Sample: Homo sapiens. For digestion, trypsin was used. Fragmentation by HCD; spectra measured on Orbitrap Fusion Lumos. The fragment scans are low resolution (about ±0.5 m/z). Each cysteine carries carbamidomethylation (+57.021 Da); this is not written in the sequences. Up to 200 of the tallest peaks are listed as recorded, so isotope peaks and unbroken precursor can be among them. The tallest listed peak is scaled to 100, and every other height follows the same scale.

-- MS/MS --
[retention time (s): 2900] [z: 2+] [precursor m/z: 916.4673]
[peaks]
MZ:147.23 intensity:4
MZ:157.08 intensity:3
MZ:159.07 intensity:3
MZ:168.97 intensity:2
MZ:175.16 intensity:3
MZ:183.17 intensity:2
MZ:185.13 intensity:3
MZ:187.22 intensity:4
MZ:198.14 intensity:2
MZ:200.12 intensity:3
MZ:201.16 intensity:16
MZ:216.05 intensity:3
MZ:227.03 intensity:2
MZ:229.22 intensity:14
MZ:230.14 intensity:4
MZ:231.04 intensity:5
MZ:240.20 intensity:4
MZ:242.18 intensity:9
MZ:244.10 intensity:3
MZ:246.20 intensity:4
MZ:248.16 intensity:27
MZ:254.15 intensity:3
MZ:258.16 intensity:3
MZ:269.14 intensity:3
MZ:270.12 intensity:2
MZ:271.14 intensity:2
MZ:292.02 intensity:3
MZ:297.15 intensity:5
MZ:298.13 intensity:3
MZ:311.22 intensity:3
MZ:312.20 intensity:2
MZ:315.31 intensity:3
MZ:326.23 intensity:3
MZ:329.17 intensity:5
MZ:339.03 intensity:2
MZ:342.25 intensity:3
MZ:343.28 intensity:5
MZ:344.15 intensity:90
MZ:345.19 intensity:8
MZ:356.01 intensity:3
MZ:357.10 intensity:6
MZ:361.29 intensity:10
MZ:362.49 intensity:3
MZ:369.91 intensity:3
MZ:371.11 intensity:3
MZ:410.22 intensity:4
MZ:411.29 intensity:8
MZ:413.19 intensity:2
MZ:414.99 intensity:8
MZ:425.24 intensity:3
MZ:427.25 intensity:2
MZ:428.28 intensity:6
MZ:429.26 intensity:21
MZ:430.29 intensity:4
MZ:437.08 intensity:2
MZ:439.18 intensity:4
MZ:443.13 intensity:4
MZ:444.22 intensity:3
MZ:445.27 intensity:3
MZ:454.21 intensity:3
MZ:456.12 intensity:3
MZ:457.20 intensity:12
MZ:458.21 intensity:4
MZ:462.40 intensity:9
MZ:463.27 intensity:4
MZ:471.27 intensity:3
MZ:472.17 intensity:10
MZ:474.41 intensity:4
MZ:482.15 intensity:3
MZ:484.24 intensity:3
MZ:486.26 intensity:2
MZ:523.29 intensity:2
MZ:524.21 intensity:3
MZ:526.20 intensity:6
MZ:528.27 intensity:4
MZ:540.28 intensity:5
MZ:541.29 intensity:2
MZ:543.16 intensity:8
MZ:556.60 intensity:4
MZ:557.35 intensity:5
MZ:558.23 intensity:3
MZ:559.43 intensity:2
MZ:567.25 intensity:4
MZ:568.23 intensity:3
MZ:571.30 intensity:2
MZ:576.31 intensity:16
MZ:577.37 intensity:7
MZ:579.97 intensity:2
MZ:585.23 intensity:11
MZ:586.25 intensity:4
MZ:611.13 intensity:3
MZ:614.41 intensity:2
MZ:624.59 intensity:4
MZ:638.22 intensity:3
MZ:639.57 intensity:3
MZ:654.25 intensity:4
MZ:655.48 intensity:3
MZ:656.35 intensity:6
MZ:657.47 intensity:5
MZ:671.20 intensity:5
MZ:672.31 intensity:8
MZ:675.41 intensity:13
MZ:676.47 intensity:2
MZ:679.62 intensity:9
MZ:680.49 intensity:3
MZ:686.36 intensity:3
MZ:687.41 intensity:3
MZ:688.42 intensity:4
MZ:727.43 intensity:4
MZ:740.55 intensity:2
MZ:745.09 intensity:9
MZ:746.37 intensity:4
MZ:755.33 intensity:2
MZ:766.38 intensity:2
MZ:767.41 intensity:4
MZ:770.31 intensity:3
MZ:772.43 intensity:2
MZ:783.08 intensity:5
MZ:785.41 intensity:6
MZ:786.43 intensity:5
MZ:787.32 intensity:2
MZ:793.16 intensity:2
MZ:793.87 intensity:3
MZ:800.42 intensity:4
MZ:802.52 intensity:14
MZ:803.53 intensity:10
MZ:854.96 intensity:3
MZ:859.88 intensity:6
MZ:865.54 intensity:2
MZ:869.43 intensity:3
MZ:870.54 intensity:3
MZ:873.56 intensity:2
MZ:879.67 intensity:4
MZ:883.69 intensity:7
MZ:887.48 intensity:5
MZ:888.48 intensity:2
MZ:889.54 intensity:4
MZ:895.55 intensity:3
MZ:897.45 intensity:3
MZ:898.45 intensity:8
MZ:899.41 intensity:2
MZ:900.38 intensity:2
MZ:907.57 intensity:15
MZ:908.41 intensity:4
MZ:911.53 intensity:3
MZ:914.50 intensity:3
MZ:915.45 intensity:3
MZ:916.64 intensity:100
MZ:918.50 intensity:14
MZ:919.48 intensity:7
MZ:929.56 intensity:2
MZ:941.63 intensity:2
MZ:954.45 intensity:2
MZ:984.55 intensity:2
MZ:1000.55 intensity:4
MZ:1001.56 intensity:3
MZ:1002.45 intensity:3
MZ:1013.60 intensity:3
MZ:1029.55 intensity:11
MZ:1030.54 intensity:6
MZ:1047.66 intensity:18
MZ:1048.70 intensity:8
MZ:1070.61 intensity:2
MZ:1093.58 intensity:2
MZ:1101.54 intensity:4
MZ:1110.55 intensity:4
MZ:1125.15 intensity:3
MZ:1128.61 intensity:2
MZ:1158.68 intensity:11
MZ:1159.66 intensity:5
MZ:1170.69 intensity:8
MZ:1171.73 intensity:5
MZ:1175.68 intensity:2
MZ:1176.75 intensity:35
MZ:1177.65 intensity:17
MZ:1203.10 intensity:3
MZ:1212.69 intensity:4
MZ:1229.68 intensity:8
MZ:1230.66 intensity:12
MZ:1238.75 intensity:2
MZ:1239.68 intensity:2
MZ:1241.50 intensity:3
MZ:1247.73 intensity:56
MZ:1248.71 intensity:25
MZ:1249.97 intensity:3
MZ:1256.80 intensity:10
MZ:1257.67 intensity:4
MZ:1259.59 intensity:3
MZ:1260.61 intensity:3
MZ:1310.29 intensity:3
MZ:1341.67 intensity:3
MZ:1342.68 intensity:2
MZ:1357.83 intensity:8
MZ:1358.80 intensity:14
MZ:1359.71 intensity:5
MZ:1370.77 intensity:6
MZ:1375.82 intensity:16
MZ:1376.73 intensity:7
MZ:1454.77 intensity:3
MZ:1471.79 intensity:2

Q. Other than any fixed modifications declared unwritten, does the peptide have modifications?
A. No, none.

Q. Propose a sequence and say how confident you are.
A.
#1 LDDLQAEEDKVNTLTK (99%)

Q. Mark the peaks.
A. y1 (147.23), y2 (248.16), y3 (361.29), y4 (462.40), y5 (576.31), y6 (675.41), y8 (918.50), y9 (1047.66), y10 (1176.75), y11 (1247.73), y12 (1375.82), y13²⁺ (745.09), y14²⁺ (802.52), b2 (229.22), b3 (344.15), b4 (457.20), b5 (585.23), b6 (656.35), b7 (785.41), b9 (1029.55), b11 (1256.80), b12 (1370.77), y10-H2O (1158.68), y11-H2O (1229.68), y11-NH3 (1230.66), y12-NH3 (1358.80), y12-H2O²⁺ (679.62), b3-H2O (326.23), b7-H2O (767.41), b8-NH3 (897.45), a2 (201.16), a4 (429.26), a5 (557.35), p-H2O²⁺ (907.57), b4 isotope (458.21), y5 isotope (577.37), b5 isotope (586.25), y6 isotope (676.47), y8 isotope (919.48), y9 isotope (1048.70), y10 isotope (1177.65), y11 isotope (1248.71), b11 isotope (1257.67), y12-NH3 isotope (1359.71), y12 isotope (1376.73)

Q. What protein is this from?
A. Myosin-2 (MYH2, Q9UKX2), residues 1013 to 1028 (other genes whose proteins hold it: 2).

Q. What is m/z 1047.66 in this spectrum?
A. The m/z 1047.66 peak is y9, meaning the last 9 residues (EDKVNTLTK), charge 1+.

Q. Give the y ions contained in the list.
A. y1, y2, y3, y4, y5, y6, y8, y9, y10, y11, y12, y13 and y14.

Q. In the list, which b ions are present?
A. b2, b3, b4, b5, b6, b7, b9, b11 and b12.